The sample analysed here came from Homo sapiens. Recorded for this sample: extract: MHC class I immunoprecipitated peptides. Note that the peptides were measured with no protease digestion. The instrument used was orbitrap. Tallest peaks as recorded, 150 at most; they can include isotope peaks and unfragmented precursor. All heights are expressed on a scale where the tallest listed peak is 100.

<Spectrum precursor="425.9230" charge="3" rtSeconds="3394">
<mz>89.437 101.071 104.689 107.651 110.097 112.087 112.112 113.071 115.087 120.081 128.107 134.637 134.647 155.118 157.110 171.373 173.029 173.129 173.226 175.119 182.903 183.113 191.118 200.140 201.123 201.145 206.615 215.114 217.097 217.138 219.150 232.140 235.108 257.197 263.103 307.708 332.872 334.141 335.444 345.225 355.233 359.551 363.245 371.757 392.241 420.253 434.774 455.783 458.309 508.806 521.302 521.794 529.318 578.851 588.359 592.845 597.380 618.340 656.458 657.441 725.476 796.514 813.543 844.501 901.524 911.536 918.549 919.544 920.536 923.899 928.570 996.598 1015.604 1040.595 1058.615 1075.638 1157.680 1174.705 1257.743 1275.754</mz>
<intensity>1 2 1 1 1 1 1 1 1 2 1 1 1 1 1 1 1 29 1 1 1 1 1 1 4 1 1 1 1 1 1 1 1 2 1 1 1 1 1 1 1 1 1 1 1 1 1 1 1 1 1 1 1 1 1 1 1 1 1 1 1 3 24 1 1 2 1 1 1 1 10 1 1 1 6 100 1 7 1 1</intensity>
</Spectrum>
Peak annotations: 175.119 = y1+ +R; 232.140 = y2+ +G; 345.225 = y3+ +I; 458.309 = y4+ +L; 307.708 = y5++ +R; 371.757 = y6++ +K; 813.543 = y7+ +A; 928.570 = y8+ +D; 1075.638 = y9+ +F; 1174.705 = y10+ +V; 392.241 = y10+++; 201.123 = b2+ +TV; 157.110 = y1-H2O+; 215.114 = y2-NH3+; 597.380 = y5-NH3+; 725.476 = y6-NH3+; 363.245 = y6-NH3++; 796.514 = y7-NH3+; 911.536 = y8-NH3+; 455.783 = y8-H2O++; 1058.615 = y9-NH3+; 529.318 = y9-H2O++; 1157.680 = y10-NH3+; 578.851 = y10-H2O++; 183.113 = b2-H2O+; 173.129 = a2+; 1275.754 = prec+; 200.140 = int(AK); 235.108 = int(FD-CO); 263.103 = int(FD); 334.141 = int(FDA); 112.087 = Imm-R-NH3; 120.081 = Imm-F; 201.145 = int(AK) M+1
Leading candidate: TVFDAKRLIGR
Estimated confidence: 99%
Next best: none close
Elemental formula: C57H98N18O15; Calculated monoisotopic mass: 1274.7459 Da; Precursor error: +1.0 ppm; Explained intensity: 93%; Bond coverage: 10 of 10; Precursor neutral mass: 1274.747 Da; Order not fixed by the main ion series: none